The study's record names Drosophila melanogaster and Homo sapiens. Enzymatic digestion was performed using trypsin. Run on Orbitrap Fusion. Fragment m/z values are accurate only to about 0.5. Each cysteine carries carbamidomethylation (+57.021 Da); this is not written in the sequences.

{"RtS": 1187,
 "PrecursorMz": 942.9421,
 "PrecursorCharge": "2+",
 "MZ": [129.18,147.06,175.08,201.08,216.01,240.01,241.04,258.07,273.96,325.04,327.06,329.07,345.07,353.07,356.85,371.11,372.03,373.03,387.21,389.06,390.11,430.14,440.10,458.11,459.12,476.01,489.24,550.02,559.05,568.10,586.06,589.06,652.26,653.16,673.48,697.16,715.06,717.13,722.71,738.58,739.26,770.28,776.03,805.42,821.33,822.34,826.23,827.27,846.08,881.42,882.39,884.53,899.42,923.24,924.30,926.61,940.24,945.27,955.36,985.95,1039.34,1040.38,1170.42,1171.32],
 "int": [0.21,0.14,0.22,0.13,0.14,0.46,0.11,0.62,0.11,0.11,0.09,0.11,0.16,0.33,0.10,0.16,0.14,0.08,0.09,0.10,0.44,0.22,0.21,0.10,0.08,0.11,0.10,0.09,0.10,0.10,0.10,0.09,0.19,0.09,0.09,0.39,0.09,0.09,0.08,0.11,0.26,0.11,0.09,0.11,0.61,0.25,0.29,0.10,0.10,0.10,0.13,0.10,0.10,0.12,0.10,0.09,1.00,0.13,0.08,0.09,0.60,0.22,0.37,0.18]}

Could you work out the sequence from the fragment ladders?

The neutral mass calculated from the precursor m/z 942.9421 and charge 2+ is 1883.870 Da.

y ladder from the C-terminus, baseline water + proton = 19.018:
y1 175.08: +156.06 = R
y3 390.11: +215.03 = possibly K/Q + S, or N + T
y4 489.24: +99.13 = V
y5 652.26: +163.02 = Y
y6 739.26: +87.00 = S
y7 826.23: +86.97 = S
y8 940.24: +114.01 = N
y9 1039.34: +99.10 = V
y10 1170.42: +131.08 = M
Delta (MH+ - last y): 714.46 = residues left unassigned

Start at 1.007 (a proton) and follow the b series from the N-terminus:
b2 258.07: +257.06 = possibly A + W, or C(+57.02) + P, or E + K/Q, or R + T
b3 371.11: +113.04 = L/I
b4 458.11: +87.00 = S
b5 586.06: +127.95 = K/Q
b6 715.06: +129.00 = E
b7 846.08: +131.02 = M
b8 945.27: +99.19 = V

Sequence with mass gaps: [gap 257.06]LS(K/Q)EMVNSSYV[gap 215.03]R. L is written for L/I.

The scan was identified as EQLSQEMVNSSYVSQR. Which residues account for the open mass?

The gap of 257.06 is EQ, calculated 257.101.
The gap of 215.03 is SQ, calculated 215.091.
Its calculated mass is 1883.868 Da, and the precursor gives 1883.870.

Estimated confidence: very strong, 99%
Interpreted peaks: y(1) (175.08), b(2)-H2O (240.01), b(2) (258.07), b(3)-H2O (353.07), b(3) (371.11), y(3) (390.11), a(4) (430.14), b(4)-H2O (440.10), b(4) (458.11), y(4) (489.24), b(5)-H2O (568.10), b(5) (586.06), y(5) (652.26), y(5) M+1 (653.16), b(6)-H2O (697.16), b(6) (715.06), y(6) (739.26), y(7) (826.23), y(7) M+1 (827.27), b(7) (846.08), y(8) (940.24), b(8) (945.27), y(9) (1039.34), y(9) M+1 (1040.38), y(10) (1170.42), y(10) M+1 (1171.32)